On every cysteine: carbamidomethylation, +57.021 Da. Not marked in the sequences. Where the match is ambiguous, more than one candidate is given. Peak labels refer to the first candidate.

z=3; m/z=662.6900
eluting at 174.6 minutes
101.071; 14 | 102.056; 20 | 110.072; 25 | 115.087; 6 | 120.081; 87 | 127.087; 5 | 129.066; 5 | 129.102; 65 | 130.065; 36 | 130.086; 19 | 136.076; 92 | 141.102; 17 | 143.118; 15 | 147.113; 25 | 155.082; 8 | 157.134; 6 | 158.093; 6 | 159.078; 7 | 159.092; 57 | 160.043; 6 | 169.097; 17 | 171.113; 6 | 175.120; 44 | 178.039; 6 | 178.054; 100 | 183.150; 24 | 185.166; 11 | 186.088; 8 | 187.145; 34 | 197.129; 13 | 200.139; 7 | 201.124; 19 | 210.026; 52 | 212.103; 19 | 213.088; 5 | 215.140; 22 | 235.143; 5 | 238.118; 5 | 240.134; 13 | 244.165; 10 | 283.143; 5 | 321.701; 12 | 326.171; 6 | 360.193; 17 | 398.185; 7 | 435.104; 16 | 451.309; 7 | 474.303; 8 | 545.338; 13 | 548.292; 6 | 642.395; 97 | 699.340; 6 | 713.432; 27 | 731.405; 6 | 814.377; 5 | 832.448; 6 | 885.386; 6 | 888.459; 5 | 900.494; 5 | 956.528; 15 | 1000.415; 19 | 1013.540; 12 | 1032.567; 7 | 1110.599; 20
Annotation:
  175.12 y1 +R
  474.30 y4 +SVL
  545.34 y5 +A
  642.40 y6 +P
  321.70 y6^2
  713.43 y7 +A
  956.53 y9 +GW
  1013.54 y10 +G
  1110.60 y11 +P
  215.14 b2 +IT
  158.09 y1-17
  197.13 b2-18
  360.19 b3-18
  187.15 a2
  212.10 internal PGG
  240.13 internal APA
  398.19 internal PGGW
  136.08 Imm-Y
  159.09 Imm-W
Peptide: ITYVANVNPGGWAPASVLR with an M+1 precursor
Estimated confidence: 0.50
Lower-ranked matches: ITYVAN(deam)VNPGGWAPASVLR 0.20; ITYVANVN(deam)PGGWAPASVLR 0.20
Protein match: Ceramide transfer protein (CERT1, Q9Y5P4)
Protein positions: 577-595

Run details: Sample source (organism): Homo sapiens. Conditions of this sample: material: peripheral blood mononuclear cells; treatment: inflammatory stimulation; extract: cytoplasmic protein fraction; method: Q Exactive, shotgun LC-MS/MS. Digestion protease: trypsin. For these spectra the fragmentation method was HCD.